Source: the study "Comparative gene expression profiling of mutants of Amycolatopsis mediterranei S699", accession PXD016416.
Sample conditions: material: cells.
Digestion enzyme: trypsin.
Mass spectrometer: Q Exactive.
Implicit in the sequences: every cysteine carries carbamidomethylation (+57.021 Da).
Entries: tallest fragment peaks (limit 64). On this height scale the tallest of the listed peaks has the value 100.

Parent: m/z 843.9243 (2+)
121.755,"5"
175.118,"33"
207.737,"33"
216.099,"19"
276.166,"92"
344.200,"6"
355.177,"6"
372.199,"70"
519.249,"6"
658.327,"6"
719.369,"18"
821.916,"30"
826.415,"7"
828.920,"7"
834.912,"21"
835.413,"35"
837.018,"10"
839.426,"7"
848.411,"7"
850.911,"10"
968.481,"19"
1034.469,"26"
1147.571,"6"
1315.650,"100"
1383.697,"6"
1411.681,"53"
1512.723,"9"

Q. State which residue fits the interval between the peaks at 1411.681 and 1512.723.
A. The interval measures 101.042 and matches threonine (T), residue mass 101.048.

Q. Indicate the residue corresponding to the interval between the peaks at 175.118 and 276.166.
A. The gap equals 101.048 and corresponds to threonine (T), which has a residue mass of 101.048.

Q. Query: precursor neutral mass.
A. In daltons, 1685.834, from (m/z − 1.00728) × 2.

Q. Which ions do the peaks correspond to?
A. 1315.650 y12 | 276.166 y2 | 372.199 b3 | 1411.681 b13 | 835.413 prec-NH3(2+) | 175.118 y1 | 1034.469 y9 | 834.912 prec-H2O(2+) | 216.099 b2 | 968.481 b9 | 719.369 y6 | 1512.723 b14 | 848.411 y7 | 839.426 b8 | 355.177 b3-NH3 | 658.327 y12(2+) | 1147.571 y10 | 519.249 y4 | 344.200 a3

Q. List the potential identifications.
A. {"SQRPALGEETVNETR": 0.99}

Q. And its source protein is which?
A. DNA-directed RNA polymerase subunit alpha (rpoA, A0A9R0NRB7), residues 4 to 18.

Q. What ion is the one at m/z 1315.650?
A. m/z 1315.650 corresponds to y12, i.e. the last 12 residues (PALGEETVNETR), charge 1+.

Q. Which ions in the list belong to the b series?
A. b2, b3, b8, b9, b13 and b14.

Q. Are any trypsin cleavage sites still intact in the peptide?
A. Missed cleavages: none.